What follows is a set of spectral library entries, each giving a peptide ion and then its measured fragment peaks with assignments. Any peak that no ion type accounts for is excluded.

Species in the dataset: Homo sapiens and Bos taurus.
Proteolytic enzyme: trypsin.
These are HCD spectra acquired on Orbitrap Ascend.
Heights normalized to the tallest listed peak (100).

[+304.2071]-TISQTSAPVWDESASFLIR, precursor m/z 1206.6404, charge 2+
[175.12] 27 [y1]
[305.21] 20 [tag ion]
[378.27] 9 [a1]
[406.26] 55 [b1]
[491.35] 9 [a2]
[519.34] 42 [b2]
[606.37] 23 [b3]
[734.43] 33 [b4]
[793.45] 22 [y7]
[835.48] 28 [b5]
[904.48] 18 [y8-H2O]
[922.49] 90 [y8]
[975.53] 25 [b7-H2O]
[993.55] 77 [b7]
[1037.54] 17 [y9]
[1198.12] 59 [p-NH3^2+]
[1223.60] 24 [y10]
[1419.72] 92 [y12]
[1420.73] 100 [y12 M+1]
[1490.77] 38 [b11]
[1491.78] 44 [b11 M+1]
[1577.79] 25 [y14]
Match confidence: fairly confident, 90%

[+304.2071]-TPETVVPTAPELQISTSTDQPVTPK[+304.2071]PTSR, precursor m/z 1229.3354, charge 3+
[175.12] 5 [y1]
[181.09] 6 [int PT-H2O]
[199.11] 6 [int PT]
[227.10] 12 [int PE]
[262.15] 3 [y2]
[305.21] 9 [tag ion]
[340.18] 8 [int PEL]
[378.26] 6 [a1]
[406.26] 63 [b1]
[427.21] 5 [int PETV]
[460.25] 19 [y4]
[495.31] 13 [y6^2+]
[496.23] 4 [int PTAPE]
[545.83] 11 [y7^2+]
[581.33] 3 [int PELQI]
[632.35] 11 [b3]
[643.88] 20 [y9^2+]
[698.92] 6 [y10-H2O^2+]
[699.41] 11 [y10-NH3^2+]
[707.91] 23 [y10^2+]
[715.38] 5 [b4-H2O]
[733.40] 19 [b4]
[814.45] 6 [b5-H2O]
[832.47] 36 [b5]
[903.54] 4 [a6]
[931.53] 100 [b6]
[953.51] 5 [y15^2+]
[989.59] 27 [y6]
[1090.64] 16 [y7]
[1129.63] 7 [b8]
[1130.61] 4 [y18^2+]
[1182.64] 7 [b9-H2O]
[1200.67] 28 [b9]
[1286.77] 38 [y9]
[1397.80] 6 [y10-NH3]
[1414.83] 19 [y10]
[1529.84] 6 [y11]
[1530.85] 7 [y11 M+1]
[1630.87] 9 [y12]
[1667.89] 4 [b13]
[1780.99] 6 [b14]
[1818.97] 7 [y14]
Match confidence: confident, 99%

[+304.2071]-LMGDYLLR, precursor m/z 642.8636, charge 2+
[175.12] 47 [y1]
[271.18] 12 [y2-NH3]
[305.21] 28 [tag ion]
[390.30] 13 [a1]
[418.29] 41 [b1]
[549.34] 11 [b2]
[564.36] 100 [y4]
[633.87] 15 [p-H2O^2+]
[721.39] 77 [b4]
[884.45] 26 [b5]
[997.53] 32 [b6]
[1110.61] 17 [b7]
Match confidence: confident, 99%

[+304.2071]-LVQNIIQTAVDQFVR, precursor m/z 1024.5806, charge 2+
[175.12] 25 [y1]
[305.21] 28 [tag ion]
[418.29] 100 [b1]
[517.37] 40 [b2]
[549.31] 89 [y4]
[645.42] 36 [b3]
[759.46] 30 [b4]
[872.54] 42 [b5]
[935.49] 23 [y8]
[985.63] 27 [b6]
[1016.07] 60 [p-NH3^2+]
[1063.54] 19 [y9]
[1176.64] 29 [y10]
[1499.86] 37 [b11]
[1531.81] 37 [y13]
[1532.81] 42 [y13 M+1]
[1630.88] 31 [y14]
[1631.88] 43 [y14 M+1]
Match confidence: confident, 99%

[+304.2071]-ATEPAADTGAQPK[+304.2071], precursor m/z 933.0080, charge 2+
[305.21] 7 [tag ion]
[348.26] 6 [a1]
[376.25] 14 [b1]
[451.32] 5 [y1]
[459.30] 3 [b2-H2O]
[477.29] 8 [b2]
[548.37] 100 [y2]
[578.34] 4 [a3]
[606.34] 37 [b3]
[659.41] 5 [y3-NH3]
[774.43] 7 [b5]
[804.47] 6 [y5]
[845.47] 9 [b6]
[905.52] 18 [y6]
[923.99] 17 [p-H2O^2+]
[960.49] 20 [b7]
[1020.56] 5 [y7]
[1061.52] 4 [b8]
[1091.58] 4 [y8]
[1189.58] 11 [b10]
[1259.66] 28 [y10]
[1317.65] 44 [b11]
[1489.75] 7 [y12]
Match confidence: confident, 99%